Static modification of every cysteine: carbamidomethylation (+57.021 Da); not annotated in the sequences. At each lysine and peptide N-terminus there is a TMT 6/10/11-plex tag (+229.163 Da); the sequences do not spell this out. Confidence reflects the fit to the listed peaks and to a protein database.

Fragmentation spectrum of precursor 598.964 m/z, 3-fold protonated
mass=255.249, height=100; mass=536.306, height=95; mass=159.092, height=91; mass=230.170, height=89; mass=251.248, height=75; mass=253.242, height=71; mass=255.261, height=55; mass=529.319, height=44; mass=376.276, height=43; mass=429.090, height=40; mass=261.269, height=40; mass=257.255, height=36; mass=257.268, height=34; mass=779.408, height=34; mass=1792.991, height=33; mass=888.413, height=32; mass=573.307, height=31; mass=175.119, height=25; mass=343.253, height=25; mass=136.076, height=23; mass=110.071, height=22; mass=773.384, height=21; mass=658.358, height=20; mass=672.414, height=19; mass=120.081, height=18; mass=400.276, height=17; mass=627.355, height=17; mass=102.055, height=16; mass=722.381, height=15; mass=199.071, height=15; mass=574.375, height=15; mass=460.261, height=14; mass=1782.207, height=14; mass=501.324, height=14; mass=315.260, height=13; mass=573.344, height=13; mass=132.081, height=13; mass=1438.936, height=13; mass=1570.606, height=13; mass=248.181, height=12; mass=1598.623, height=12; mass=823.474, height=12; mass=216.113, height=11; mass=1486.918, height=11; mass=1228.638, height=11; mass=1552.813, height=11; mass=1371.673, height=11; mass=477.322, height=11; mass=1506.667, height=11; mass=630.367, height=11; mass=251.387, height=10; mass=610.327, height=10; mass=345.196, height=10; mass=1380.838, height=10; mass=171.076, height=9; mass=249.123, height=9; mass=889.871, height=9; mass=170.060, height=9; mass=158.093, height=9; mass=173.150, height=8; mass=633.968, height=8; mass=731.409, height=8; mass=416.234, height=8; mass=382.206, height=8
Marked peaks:
102.055  imm. E
159.092  imm. W
230.170  intact tag
315.260  a_1
343.253  b_1
376.276  y_1
400.276  b_2
501.324  a_3
529.319  b_3
536.306  y_2
630.367  a_4
658.358  b_4
722.381  y_3
773.384  b_5
779.408  y_4
888.413  b_6
Peptide call: IGEEDDQGWCK
Conf.: confident
Runners-up: none
Modified residues: only the fixed ones
Calculated mass: 1793.8660 Da
Residues the ladder does not order: none

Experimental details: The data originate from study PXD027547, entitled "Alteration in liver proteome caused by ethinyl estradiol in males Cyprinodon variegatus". Species sampled: Cyprinodon variegatus. Sample conditions: run type: fraction series; material: liver; sex: male; TMT mix: 5 ethinyl estradiol 100 ng/L pools and 5 solvent control (DMSO) pools; time: 7 days exposure. Proteolytic enzyme: trypsin. Analysis was carried out on LTQ Orbitrap Elite.